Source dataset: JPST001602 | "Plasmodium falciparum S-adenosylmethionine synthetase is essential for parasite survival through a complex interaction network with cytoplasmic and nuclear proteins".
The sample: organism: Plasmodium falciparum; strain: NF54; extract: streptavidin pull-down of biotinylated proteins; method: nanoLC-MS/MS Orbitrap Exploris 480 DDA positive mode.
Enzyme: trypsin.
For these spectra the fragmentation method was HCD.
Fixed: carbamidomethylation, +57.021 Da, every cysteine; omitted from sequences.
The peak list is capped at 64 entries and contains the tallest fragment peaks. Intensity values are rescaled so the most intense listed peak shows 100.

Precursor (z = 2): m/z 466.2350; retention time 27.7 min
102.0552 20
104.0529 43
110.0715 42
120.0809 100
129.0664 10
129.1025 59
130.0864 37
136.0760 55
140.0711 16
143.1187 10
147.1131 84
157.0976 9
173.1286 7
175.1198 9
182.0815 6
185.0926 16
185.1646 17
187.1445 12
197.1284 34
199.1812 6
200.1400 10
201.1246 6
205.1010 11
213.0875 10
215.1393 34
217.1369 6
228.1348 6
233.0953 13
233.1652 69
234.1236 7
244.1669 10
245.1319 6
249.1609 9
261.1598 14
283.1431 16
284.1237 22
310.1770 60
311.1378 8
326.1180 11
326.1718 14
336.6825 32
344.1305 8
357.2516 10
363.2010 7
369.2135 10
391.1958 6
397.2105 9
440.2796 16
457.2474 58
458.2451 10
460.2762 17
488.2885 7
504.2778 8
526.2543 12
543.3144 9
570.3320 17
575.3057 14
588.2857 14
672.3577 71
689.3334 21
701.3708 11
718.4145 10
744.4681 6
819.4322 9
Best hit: EITMFYK (confidence 65%) / ETMLFYK (confidence 35%)
Peak labels (first sequence):
mz,ion
102.0552,a1
104.0529,imm M
120.0809,imm F
129.1025,y1-H2O
130.0864,y1-NH3
136.0760,imm Y
147.1131,y1
205.1010,internal TM-CO
215.1393,a2
233.0953,internal TM
283.1431,internal FY-CO
310.1770,y2
311.1378,internal FY
326.1718,b3-H2O
457.2474,y3
588.2857,y4
689.3334,y5